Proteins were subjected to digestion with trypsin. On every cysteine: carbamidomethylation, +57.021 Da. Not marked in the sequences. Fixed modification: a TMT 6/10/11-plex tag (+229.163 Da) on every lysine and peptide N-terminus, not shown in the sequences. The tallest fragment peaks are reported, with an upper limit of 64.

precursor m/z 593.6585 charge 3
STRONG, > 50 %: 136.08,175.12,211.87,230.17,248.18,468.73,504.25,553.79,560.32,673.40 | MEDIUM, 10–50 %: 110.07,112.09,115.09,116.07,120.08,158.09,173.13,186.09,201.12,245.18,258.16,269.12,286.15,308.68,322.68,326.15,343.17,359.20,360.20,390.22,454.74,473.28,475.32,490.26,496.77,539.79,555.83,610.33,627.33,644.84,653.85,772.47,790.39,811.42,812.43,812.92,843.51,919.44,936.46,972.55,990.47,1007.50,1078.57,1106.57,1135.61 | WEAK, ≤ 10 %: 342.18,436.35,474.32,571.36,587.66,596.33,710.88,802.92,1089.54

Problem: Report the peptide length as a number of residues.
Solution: Peptide length = 13 residues.

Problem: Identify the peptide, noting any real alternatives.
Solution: EREYEAVLSLGQR
Chance of being right: 99%

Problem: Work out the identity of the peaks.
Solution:
- y1 +R, 175.12
- y3 +GQ, 360.20
- y4 +L, 473.28
- y5 +S, 560.32
- y6 +L, 673.40
- y7 +V, 772.47
- y8 +A, 843.51
- y9 +E, 972.55
- y10 +Y, 1135.61
- y12 2+ +RE, 710.88
- b2 2+ +ER, 258.16
- b3 2+ +E, 322.68
- b5 +YE, 936.46
- b5 2+, 468.73
- b6 +A, 1007.50
- b6 2+, 504.25
- b7 +V, 1106.57
- b7 2+, 553.79
- b8 2+ +L, 610.33
- b9 2+ +S, 653.85
- y1-NH3, 158.09
- y2-NH3, 286.15
- y3-NH3, 343.17
- b3-NH3, 627.33
- b4-NH3, 790.39
- b5-NH3, 919.44
- b6-NH3, 990.47
- b7-NH3, 1089.54
- b9-H2O 2+, 644.84
- a7, 1078.57
- precursor-H2O 3+, 587.66
- int. LS-CO, 173.13
- int. GQ, 186.09
- int. LS, 201.12
- immonium R-NH3, 112.09
- immonium Y, 136.08
- whole tag, 230.17

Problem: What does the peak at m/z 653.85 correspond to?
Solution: Peak m/z 653.85 -> b9 2+: the first 9 residues (EREYEAVLS), charge 2+.

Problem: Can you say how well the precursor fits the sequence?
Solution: The theoretical m/z is 593.6581, which gives an error of +0.6 ppm.

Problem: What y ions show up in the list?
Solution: y1, y3, y4, y5, y6, y7, y8, y9, y10 and y12.